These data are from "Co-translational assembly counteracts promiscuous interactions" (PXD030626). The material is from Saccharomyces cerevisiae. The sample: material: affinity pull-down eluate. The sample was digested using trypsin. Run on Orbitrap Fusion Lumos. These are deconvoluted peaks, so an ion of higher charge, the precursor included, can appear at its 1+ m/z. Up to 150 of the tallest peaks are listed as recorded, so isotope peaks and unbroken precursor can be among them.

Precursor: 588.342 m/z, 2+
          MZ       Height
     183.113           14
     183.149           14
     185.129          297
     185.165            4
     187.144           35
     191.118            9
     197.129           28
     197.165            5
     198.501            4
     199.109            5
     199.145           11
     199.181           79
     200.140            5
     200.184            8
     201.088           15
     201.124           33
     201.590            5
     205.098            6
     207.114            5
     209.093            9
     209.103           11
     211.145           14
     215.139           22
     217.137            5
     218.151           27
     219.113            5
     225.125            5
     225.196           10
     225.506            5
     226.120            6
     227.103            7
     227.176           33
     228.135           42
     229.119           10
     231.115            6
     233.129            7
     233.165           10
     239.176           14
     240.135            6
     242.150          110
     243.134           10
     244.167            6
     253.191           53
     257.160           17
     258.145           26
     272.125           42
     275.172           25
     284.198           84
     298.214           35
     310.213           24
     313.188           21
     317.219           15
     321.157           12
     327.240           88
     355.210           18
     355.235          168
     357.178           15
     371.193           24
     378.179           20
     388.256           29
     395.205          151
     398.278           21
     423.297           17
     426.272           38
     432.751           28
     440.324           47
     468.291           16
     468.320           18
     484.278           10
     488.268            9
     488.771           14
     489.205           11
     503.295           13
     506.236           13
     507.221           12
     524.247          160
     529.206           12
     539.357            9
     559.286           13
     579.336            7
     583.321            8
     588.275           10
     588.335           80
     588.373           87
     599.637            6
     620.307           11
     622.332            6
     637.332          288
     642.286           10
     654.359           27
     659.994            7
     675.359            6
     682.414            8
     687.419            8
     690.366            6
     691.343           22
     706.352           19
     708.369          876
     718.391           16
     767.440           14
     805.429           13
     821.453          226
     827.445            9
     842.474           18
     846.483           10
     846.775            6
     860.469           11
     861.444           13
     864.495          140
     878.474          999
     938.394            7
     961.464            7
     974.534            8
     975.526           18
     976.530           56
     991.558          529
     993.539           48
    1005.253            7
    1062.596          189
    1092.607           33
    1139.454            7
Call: LALGIALEGYR
Reliability: 99%
PTMs: none
Matched intensity: 72%
Species: Saccharomyces cerevisiae
Order not shown by the fragments: G9-R11
Peak annotations: 395.205 y3 +GYR, 524.247 y4 +E, 637.332 y5 +L, 708.369 y6 +A, 821.453 y7 +I, 878.474 y8 +G, 991.558 y9 +L, 1062.596 y10 +A, 185.129 b2 +LA, 298.214 b3 +L, 355.235 b4 +G, 468.320 b5 +I, 539.357 b6 +A, 321.157 y2-17, 378.179 y3-17, 506.236 y4-18, 507.221 y4-17, 620.307 y5-17, 691.343 y6-17, 860.469 y8-18, 861.444 y8-17, 974.534 y9-17, 327.240 a4, 440.324 a5, 579.336 p-18^2+, 215.139 LE-28 internal, 225.125 LE-18 internal, 242.150 ALG internal, 243.134 LE internal, 284.198 LGI internal, 371.193 ALEG internal